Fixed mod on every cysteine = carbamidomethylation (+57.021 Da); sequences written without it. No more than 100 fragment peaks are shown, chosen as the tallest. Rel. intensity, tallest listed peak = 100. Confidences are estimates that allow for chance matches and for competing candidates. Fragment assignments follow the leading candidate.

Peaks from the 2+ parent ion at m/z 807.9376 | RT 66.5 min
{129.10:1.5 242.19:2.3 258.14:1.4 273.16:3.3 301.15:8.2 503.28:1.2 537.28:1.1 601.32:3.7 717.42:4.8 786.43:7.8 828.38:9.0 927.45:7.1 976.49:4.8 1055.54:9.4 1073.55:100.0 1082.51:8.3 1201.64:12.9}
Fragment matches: y10+ at 1073.55; y11+ at 1201.64; y10-H2O+ at 1055.54; b3+ at 301.15; y9+ at 976.49; y6+ at 717.42; y11++ at 601.32; a3+ at 273.16; LK internal at 242.19; y1-H2O+ at 129.10; y4+ at 503.28; y10++ at 537.28
Potential peptides:
#1 (+43.01)-TGVLKPGSDTLQEVK, probability 35%
Neutral mass: 1613.861 Da

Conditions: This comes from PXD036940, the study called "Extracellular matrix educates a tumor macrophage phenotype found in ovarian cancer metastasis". The sample derives from Homo sapiens. Conditions of this sample: clinical group: ovarian cancer metastasis; extract: ECM enrichment, urea solubilization, trypsin digest. enzyme=trypsin. Spectra from Q Exactive.